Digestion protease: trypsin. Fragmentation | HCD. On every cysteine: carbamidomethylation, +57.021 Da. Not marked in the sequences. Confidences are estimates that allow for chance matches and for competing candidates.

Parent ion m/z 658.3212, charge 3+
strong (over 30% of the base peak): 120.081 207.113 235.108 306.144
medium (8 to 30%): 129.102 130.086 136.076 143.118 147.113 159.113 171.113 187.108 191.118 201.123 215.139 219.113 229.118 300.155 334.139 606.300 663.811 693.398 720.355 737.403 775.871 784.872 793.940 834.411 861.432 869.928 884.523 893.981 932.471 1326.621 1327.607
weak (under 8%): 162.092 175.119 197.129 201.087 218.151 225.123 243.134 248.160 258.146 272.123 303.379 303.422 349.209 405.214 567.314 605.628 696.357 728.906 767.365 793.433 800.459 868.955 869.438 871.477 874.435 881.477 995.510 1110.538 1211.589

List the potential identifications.
#1 SFAVEIDTDNGKEFATTK - 99%

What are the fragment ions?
{"120.081": "immonium F", "129.102": "y1-H2O", "130.086": "y1-NH3", "143.118": "int(AV-CO)", "147.113": "y1", "171.113": "int(AV)", "191.118": "int(FA-CO)", "201.123": "int(VE-CO)", "207.113": "a2", "215.139": "int(EI-CO)", "219.113": "int(FA)", "225.123": "int(EI-H2O)", "229.118": "int(VE)", "235.108": "b2", "243.134": "int(EI)", "248.160": "y2", "258.146": "int(KE)", "300.155": "int(AVE)", "306.144": "b3", "349.209": "y3", "405.214": "b4", "567.314": "y5", "606.300": "y11²⁺", "663.811": "y12²⁺", "696.357": "y6", "720.355": "y13²⁺", "775.871": "y14-H2O²⁺", "784.872": "y14²⁺", "834.411": "y15²⁺", "869.928": "y16²⁺", "881.477": "y8", "995.510": "y9", "1110.538": "y10", "1211.589": "y11", "1326.621": "y12"}